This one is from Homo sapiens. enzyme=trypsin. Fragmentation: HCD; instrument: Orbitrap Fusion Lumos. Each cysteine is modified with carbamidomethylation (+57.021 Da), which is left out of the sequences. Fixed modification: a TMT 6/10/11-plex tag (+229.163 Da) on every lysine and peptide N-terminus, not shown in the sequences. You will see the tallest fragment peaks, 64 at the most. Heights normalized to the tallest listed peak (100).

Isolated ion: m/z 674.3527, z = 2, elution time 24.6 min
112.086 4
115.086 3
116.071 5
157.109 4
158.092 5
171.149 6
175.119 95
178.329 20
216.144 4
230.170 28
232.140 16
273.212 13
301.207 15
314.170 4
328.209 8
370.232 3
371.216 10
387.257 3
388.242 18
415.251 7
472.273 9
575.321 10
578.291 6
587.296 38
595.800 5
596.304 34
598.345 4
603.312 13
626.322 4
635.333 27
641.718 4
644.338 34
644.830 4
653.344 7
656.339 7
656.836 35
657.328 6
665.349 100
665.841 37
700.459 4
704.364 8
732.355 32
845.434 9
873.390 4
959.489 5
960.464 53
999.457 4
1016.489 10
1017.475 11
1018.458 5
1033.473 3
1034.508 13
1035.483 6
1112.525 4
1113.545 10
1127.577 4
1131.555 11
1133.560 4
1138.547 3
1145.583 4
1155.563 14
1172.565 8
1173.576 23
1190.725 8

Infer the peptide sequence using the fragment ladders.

Precursor neutral mass is 1346.691 Da (m/z 674.3527, charge state 2+).

From the N-terminus, the b series, with one proton (1.007) as its origin:
b1 301.207: +300.200 = A with the terminal +229.16
b2 415.251: +114.044 = N
b3 472.273: +57.022 = G
b4 603.312: +131.039 = M
b5 732.355: +129.043 = E
b6 845.434: +113.079 = L/I
b7 960.464: +115.030 = D
b8 1017.475: +57.011 = G
b9 1173.576: +156.101 = R
Remaining mass between the last b ion and MH+ - H2O: 156.11 = R

Spectrum assigned to ANGMELDGRR (calc. 1346.693 Da). Caveat: nothing in these steps tells L from I.

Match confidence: high, 99%
Peak annotations: y1+ at 175.119, y3+ at 388.242, b1+ at 301.207, b2+ at 415.251, b3+ at 472.273, b4+ at 603.312, b5+ at 732.355, b6+ at 845.434, b7+ at 960.464, b8+ at 1017.475, b9+ at 1173.576, b9++ at 587.296, y1-H2O+ at 157.109, y1-NH3+ at 158.092, y3-H2O+ at 370.232, y3-NH3+ at 371.216, y5-H2O+ at 598.345, b9-H2O+ at 1155.563, b9-H2O++ at 578.291, a1+ at 273.212, a2+ at 387.257, a5+ at 704.364, parent-H2O++ at 665.349, parent-NH3++ at 665.841, imm(R-NH3) at 112.086, whole tag at 230.170